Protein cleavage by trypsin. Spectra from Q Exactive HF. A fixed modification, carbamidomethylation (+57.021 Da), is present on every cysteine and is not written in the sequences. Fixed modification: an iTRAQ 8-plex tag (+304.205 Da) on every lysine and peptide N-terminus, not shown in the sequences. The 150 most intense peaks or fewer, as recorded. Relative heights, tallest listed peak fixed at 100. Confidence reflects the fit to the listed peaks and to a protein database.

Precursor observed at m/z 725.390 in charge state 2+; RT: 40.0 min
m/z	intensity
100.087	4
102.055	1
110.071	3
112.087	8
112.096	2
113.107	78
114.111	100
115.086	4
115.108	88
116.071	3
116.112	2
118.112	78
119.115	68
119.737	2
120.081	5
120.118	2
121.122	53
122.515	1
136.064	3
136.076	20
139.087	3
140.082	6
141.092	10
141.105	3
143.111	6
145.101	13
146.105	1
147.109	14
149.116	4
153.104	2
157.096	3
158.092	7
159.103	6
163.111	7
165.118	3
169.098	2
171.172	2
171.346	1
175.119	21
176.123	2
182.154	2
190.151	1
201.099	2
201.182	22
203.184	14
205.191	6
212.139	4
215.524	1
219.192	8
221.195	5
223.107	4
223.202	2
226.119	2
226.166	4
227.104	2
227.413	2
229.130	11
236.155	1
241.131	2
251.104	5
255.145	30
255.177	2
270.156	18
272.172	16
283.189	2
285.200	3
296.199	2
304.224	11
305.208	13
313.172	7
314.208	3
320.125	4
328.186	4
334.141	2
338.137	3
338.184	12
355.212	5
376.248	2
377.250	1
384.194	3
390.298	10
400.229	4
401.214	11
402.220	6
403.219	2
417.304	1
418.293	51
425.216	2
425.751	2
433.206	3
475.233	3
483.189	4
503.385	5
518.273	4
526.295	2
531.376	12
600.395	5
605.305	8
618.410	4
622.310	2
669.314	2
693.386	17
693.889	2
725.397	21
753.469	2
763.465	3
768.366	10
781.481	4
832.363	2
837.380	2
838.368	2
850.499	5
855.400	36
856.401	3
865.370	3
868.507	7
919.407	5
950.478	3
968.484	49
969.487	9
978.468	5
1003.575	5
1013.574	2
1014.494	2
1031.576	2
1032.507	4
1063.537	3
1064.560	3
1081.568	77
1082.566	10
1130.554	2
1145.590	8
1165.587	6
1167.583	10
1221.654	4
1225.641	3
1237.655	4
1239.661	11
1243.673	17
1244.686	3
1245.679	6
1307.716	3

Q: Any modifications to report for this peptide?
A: Yes. To be listed: oxidation on M7.

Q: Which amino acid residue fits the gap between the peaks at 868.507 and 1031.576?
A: The observed gap, 163.069, agrees with the residue mass of tyrosine (Y), 163.063.

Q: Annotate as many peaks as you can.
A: reporter ion = 114.111, reporter ion = 115.108, reporter ion = 113.107, reporter ion = 118.112, reporter ion = 119.115, reporter ion = 121.122, b1 = 418.293, y8-CH4SO = 968.484, y7-CH4SO = 855.400, y2-NH3 = 255.145, y1 = 175.119, Y immonium = 136.076, prec-CH4SO++ = 693.386, y2 = 272.172, b2 = 531.376, a1 = 390.298, y6-CH4SO = 768.366, y8-CH4SO isotope = 969.487, y5-CH4SO = 605.305, R-NH3 immonium = 112.087, b5 = 868.507, y1-NH3 = 158.092, a6 = 1003.575, b5-H2O = 850.499, b3-H2O = 600.395, y7 = 919.407, a2 = 503.385, y3-CH4SO = 355.212, int SYS-H2O = 320.125, b3 = 618.410, y4-CH4SO = 518.273, b4 = 781.481, b4-H2O = 763.465, y7-CH4SO isotope = 856.401, int SYS = 338.137, b6 = 1031.576, y5 = 669.314, prec-CH4SO++ isotope = 693.889, reporter ion = 120.118, b6-H2O = 1013.574, reporter ion = 116.112, y6 = 832.363, y1 isotope = 176.123

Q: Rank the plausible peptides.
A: LISYSYM[Oxidation]PR, 99%

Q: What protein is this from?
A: Epoxide hydrolase 1 (A0A8C2S9Z3), residues 441 to 449; number of other genes with the same peptide: 3.